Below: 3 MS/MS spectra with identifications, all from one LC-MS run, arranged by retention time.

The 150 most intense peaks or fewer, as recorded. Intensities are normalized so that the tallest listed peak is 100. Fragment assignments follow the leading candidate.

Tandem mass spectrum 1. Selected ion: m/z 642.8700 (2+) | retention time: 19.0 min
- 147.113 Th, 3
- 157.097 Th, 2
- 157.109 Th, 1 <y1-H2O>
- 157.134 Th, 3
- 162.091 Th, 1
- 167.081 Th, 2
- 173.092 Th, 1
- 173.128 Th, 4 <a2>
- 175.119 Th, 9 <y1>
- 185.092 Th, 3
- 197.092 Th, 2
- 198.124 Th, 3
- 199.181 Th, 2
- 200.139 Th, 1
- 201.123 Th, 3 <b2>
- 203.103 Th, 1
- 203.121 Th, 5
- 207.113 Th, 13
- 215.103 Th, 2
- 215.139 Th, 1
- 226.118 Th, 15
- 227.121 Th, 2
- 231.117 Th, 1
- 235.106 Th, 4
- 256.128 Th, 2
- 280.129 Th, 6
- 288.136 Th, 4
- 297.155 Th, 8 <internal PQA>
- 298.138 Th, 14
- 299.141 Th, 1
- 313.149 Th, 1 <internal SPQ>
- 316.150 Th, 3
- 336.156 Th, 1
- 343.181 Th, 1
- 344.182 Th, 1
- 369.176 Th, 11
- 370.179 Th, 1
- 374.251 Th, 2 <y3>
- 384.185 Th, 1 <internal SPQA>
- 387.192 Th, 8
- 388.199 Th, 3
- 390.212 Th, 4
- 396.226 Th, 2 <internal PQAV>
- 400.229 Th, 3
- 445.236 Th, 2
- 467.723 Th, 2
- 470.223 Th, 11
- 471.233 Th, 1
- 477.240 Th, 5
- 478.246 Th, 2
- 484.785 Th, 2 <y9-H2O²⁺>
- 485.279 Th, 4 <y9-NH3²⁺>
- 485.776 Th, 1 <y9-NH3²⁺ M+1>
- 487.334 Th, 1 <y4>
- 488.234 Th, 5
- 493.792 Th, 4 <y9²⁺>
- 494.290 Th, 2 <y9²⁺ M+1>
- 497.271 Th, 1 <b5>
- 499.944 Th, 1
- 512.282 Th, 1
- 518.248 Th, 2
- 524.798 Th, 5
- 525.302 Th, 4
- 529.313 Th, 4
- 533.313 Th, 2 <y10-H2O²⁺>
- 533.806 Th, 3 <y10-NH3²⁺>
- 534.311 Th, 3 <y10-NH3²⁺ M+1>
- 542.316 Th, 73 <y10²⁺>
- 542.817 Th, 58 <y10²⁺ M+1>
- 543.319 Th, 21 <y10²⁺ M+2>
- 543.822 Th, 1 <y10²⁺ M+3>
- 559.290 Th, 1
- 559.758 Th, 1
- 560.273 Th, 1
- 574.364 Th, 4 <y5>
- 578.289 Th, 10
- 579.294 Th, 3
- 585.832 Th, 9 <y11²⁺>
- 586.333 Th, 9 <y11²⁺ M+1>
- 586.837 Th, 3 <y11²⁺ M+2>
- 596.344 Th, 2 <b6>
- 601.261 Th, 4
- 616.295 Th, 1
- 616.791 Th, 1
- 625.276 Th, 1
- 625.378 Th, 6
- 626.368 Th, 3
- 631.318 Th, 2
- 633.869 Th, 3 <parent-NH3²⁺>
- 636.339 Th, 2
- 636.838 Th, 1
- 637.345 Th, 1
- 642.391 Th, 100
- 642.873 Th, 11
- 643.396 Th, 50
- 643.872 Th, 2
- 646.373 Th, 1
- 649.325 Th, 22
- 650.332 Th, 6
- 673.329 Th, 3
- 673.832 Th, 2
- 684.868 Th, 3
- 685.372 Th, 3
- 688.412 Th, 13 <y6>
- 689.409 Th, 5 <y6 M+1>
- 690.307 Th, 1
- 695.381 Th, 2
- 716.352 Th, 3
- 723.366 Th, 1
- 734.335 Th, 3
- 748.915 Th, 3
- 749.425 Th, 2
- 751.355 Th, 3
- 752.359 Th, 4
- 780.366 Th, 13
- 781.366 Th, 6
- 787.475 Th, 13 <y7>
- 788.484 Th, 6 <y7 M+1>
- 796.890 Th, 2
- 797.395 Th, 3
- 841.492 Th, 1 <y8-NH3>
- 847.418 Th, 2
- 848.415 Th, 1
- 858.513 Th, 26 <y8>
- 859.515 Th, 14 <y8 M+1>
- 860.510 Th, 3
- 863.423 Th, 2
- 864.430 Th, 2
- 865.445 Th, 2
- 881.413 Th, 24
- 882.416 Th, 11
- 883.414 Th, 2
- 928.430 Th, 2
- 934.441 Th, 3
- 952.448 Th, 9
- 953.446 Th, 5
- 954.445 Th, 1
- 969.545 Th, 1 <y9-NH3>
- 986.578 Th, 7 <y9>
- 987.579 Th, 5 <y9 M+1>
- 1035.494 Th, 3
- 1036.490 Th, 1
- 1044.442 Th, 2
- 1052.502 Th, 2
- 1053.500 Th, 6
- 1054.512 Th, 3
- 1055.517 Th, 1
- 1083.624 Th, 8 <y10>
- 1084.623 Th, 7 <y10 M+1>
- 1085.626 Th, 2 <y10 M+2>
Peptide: LSPQAVNSIAKR at M+1
Confidence: 0.90
Not ruled out: n/a

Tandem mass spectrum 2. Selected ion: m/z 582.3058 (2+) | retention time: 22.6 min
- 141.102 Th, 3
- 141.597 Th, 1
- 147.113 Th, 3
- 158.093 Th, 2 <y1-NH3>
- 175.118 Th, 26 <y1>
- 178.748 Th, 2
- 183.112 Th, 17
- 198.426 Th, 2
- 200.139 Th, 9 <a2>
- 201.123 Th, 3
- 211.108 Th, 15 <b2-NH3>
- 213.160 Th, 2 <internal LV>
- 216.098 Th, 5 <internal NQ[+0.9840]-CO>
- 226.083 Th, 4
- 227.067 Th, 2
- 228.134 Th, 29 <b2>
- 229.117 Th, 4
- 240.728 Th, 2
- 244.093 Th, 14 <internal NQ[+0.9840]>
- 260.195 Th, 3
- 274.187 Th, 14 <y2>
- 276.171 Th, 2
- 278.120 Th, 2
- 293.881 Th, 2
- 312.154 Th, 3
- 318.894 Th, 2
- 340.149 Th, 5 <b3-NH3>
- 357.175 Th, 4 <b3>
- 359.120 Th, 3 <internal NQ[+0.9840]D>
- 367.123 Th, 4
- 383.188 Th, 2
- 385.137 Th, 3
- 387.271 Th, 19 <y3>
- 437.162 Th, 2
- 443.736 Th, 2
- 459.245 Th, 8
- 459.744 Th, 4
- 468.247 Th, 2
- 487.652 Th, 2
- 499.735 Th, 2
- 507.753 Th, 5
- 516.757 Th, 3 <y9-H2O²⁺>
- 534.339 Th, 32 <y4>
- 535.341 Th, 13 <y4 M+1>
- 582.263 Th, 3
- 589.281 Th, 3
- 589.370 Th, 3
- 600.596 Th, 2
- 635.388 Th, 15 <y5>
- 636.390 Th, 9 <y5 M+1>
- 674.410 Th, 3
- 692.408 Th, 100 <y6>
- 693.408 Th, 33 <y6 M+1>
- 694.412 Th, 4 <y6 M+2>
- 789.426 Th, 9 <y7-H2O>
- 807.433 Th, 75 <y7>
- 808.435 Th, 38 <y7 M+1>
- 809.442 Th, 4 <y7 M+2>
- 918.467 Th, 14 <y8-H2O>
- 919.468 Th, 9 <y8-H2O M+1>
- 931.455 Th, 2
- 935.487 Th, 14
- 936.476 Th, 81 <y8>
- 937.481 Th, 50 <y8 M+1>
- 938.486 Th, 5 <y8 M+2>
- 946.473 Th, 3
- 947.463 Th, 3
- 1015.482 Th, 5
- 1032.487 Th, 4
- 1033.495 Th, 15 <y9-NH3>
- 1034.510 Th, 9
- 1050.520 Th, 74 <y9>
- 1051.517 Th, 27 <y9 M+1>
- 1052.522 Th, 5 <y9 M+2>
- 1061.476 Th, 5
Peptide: INQ[+0.9840]DGTFLVR
Confidence: 0.95
Not ruled out: n/a

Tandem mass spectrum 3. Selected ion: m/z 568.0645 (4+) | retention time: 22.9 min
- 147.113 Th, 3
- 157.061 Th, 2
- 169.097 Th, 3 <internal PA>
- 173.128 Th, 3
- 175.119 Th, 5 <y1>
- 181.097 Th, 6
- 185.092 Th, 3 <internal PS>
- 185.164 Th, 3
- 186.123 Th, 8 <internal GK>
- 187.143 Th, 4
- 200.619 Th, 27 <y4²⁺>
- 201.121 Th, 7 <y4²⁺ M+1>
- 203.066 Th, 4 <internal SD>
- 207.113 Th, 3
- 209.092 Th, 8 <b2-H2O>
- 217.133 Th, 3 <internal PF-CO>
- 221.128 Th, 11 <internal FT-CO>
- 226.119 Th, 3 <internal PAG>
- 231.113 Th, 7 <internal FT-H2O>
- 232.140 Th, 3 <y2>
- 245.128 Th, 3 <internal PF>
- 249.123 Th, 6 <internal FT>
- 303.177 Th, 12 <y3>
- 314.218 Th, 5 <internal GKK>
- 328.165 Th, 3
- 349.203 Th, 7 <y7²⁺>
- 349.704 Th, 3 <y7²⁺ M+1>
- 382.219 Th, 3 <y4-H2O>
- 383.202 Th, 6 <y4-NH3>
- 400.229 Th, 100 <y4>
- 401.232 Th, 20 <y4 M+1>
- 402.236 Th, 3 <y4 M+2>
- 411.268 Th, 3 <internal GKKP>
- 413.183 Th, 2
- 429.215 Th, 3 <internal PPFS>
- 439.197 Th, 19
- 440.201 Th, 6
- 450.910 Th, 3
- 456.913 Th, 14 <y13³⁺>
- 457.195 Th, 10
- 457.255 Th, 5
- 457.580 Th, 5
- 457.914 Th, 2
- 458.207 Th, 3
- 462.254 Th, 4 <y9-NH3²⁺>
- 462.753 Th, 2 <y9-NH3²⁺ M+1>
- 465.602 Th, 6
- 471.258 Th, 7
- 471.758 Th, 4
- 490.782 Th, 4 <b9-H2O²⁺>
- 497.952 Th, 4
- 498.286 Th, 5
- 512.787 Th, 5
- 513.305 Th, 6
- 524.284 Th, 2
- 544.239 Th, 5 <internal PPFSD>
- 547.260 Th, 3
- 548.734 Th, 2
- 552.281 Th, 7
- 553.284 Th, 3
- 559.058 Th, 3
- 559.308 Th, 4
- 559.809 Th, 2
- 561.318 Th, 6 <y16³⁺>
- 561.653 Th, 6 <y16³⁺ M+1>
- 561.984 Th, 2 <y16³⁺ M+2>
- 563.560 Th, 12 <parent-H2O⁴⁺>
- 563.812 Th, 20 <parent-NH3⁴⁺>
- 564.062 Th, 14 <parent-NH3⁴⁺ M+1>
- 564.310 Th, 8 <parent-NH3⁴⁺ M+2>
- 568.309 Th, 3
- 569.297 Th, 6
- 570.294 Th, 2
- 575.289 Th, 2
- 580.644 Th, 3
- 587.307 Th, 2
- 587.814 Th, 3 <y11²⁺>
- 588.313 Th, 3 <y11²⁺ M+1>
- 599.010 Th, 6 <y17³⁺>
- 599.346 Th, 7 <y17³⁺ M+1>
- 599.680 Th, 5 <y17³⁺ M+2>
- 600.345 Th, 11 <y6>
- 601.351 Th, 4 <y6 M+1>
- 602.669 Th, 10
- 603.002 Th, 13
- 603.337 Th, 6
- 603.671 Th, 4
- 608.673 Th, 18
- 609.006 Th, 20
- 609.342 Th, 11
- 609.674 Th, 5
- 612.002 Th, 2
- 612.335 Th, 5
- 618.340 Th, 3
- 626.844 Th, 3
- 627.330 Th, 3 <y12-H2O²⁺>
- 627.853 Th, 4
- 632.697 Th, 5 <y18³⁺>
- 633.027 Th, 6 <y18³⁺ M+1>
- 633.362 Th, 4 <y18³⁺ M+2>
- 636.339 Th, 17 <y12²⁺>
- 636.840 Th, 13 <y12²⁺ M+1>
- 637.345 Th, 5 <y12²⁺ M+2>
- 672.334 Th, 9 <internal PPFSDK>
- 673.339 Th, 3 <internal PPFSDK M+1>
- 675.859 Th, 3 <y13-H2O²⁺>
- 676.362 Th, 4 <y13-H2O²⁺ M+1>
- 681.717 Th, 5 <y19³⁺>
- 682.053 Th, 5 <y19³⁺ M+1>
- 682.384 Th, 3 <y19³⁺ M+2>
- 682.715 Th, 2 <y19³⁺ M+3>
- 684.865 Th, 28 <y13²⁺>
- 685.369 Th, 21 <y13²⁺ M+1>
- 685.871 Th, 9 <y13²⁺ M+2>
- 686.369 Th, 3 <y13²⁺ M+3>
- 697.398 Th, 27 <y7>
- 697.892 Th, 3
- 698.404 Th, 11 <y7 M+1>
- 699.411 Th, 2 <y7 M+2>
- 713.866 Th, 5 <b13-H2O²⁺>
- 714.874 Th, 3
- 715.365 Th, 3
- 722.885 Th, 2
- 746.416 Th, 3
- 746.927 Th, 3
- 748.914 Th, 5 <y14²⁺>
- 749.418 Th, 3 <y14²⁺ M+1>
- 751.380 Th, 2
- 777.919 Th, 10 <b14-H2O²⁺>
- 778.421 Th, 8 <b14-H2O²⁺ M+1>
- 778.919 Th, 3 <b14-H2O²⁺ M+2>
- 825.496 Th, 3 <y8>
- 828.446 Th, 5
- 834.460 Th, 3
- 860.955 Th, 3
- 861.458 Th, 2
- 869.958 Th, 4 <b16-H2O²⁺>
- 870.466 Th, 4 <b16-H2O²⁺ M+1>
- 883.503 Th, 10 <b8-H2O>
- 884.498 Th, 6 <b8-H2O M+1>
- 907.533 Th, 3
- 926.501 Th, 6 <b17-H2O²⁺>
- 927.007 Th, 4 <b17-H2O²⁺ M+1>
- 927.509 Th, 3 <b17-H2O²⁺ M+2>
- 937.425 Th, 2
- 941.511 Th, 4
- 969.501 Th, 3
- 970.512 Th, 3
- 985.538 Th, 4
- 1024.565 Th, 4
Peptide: EPFTLGKKPPFSDKPSIPAGR
Confidence: 0.99
Not ruled out: n/a

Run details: organism=Homo sapiens. Recorded for this sample: strain: HEK293T; material: virus-like particles; genotype: GAG-unrelated bait (control). Digestion of the proteins employed trypsin. For these spectra the fragmentation method was HCD.